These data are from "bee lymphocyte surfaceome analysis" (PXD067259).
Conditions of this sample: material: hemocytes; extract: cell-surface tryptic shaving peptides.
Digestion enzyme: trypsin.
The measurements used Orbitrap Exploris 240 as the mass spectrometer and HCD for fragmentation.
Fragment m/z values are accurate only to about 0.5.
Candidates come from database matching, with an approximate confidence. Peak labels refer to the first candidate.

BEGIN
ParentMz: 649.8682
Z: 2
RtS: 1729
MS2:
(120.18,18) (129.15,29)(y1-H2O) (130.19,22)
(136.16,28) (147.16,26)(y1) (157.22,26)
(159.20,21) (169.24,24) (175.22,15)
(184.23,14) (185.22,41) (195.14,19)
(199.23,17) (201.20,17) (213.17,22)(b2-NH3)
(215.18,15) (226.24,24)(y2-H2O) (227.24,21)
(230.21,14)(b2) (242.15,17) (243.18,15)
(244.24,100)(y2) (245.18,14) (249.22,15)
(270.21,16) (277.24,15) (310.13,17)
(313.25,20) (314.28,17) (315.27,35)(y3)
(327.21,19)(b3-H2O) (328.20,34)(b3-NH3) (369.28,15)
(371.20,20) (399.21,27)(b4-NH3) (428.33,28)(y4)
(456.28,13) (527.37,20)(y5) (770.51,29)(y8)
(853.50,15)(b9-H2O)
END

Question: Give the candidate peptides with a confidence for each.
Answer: QTDALSGVVLAPK, secure, 99%

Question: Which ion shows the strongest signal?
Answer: That's y2 at m/z 244.24, in other words the last 2 residues (PK), charge 1+.

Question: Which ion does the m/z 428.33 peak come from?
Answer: The ion y4 gives the peak at m/z 428.33; it corresponds to the last 4 residues (LAPK), charge 1+.